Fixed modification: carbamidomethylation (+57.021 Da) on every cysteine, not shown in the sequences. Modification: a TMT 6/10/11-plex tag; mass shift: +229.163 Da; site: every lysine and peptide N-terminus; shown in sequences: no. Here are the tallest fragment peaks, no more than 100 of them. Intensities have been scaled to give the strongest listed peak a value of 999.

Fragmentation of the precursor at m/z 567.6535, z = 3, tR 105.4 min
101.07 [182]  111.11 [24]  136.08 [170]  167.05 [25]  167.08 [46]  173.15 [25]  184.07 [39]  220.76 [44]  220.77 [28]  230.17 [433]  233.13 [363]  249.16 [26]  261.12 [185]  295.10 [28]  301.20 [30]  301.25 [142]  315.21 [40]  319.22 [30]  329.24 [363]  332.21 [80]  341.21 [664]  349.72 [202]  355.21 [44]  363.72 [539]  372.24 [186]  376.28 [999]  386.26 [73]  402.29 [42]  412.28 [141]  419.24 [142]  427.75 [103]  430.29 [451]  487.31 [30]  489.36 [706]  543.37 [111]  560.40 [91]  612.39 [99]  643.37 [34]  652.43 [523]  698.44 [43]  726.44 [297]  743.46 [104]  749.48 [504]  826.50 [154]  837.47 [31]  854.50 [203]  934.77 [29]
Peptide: VTLS(ph)NQPYIK (0.99)
Modified residues: phosphorylation on S4; Formula: C69[13C]8H128N15[15N]2O23P; Theoretical neutral mass: 1699.9316 Da; Precursor error: +4.2 ppm; Intensity explained: 67%; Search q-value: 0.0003; Organism: Mus musculus
Peaks accounted for:
376.28 y1
489.36 y2
652.43 y3
749.48 y4
430.29 b2
230.17 whole tag
233.13 int. PY-CO
329.24 b1
726.44 b5-H3PO4
854.50 b6-H3PO4
261.12 int. PY
101.07 Q immonium
136.08 Y immonium
301.25 a1
412.28 b2-H2O
543.37 b3
612.39 b4-H3PO4
402.29 a2

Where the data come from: The sample was prepared from Mus musculus. The sample: method: TMT labelled, phosphopeptide enrichment, LC-MS/MS. Digestion was done with trypsin. Fragmentation was done with HCD.